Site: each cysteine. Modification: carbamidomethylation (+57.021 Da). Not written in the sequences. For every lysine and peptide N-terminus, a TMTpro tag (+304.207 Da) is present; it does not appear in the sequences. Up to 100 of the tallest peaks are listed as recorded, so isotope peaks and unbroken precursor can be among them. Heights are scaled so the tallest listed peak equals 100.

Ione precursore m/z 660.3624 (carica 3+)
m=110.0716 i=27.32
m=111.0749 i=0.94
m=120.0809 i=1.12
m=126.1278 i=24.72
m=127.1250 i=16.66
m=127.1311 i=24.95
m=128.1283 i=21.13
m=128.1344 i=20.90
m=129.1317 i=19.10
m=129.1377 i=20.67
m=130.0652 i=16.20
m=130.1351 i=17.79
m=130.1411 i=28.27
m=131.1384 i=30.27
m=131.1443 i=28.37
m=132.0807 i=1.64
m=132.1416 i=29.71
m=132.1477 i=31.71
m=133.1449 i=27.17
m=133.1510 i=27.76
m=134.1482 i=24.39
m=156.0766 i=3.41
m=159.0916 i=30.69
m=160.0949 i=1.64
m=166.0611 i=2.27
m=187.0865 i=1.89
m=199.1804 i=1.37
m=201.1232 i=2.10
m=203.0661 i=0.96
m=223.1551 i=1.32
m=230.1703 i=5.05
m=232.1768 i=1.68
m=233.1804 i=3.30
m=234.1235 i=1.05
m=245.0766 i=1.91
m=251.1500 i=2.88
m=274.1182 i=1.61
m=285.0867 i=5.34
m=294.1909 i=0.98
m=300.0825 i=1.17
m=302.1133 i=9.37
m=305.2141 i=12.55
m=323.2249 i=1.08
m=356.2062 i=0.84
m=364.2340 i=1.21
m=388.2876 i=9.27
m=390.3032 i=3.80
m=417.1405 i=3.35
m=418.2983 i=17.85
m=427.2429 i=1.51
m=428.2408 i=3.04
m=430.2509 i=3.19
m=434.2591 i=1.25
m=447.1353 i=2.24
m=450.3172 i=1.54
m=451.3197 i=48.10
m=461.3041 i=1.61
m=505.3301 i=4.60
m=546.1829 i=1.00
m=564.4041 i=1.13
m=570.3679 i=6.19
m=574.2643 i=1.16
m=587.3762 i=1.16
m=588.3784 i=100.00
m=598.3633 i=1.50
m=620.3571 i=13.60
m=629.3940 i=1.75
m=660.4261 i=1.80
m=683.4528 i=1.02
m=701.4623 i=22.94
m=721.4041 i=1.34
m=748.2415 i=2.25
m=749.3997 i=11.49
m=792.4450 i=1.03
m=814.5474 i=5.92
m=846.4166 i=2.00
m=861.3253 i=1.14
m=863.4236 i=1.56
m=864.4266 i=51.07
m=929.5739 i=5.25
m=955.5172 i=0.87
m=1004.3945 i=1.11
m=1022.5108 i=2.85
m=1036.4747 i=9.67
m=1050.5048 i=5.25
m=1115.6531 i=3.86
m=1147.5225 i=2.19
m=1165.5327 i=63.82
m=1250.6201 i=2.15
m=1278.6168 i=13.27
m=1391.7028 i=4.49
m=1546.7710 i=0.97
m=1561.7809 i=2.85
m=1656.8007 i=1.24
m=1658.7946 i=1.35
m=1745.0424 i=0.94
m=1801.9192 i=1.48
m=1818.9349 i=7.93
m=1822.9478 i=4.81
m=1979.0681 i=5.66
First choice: ISDEDWDIIHK
Posterior probability: 0.99
Modified residues: only the fixed ones
Elemental formula: C77[13C]14H141N17[15N]4O27
Bond coverage: 10 of 10
Protein: Peroxisomal multifunctional enzyme type 2 (HSD17B4, A0A9F2N745)
Species: Python bivittatus
Fragment assignments:
m/z 451.3197: y1
m/z 588.3784: y2
m/z 701.4623: y3
m/z 814.5474: y4
m/z 929.5739: y5
m/z 1115.6531: y6
m/z 1561.7809: y10
m/z 418.2983: b1
m/z 505.3301: b2
m/z 620.3571: b3
m/z 749.3997: b4
m/z 864.4266: b5
m/z 1050.5048: b6
m/z 1165.5327: b7
m/z 1278.6168: b8
m/z 1391.7028: b9
m/z 570.3679: y2-H2O
m/z 683.4528: y3-H2O
m/z 846.4166: b5-H2O
m/z 1147.5225: b7-H2O
m/z 390.3032: a1
m/z 721.4041: a4
m/z 1022.5108: a6
m/z 1250.6201: a8
m/z 1979.0681: prec
m/z 203.0661: internal-SD
m/z 223.1551: internal-IH-CO
m/z 245.0766: internal-DE
m/z 251.1500: internal-IH
m/z 274.1182: internal-DW-CO
m/z 302.1133: internal-DW
m/z 364.2340: internal-IIH
m/z 417.1405: internal-DWD
m/z 447.1353: internal-SDED
m/z 546.1829: internal-DEDW
m/z 110.0716: imm H
m/z 159.0916: imm W
m/z 305.2141: cleaved tag
m/z 126.1278: reporter
m/z 127.1250: reporter
m/z 127.1311: reporter
m/z 128.1283: reporter
m/z 128.1344: reporter
m/z 129.1317: reporter
m/z 129.1377: reporter
m/z 130.1351: reporter
m/z 130.1411: reporter
m/z 131.1384: reporter
m/z 131.1443: reporter
m/z 132.1416: reporter
m/z 132.1477: reporter
m/z 133.1449: reporter
m/z 133.1510: reporter
m/z 134.1482: reporter
m/z 111.0749: imm H iso1
m/z 160.0949: imm W iso1

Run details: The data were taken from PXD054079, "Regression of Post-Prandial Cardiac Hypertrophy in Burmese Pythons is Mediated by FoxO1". Taxon: Python bivittatus. Sample details: material: heart ventricle tissue; mixed: pooled feeding timepoints (TMT multiplex). Protease: trypsin. MS instrument: Q Exactive HF-X. Peaks come from MaxQuant's processed lists, in which most multiply charged fragments are given as 1+.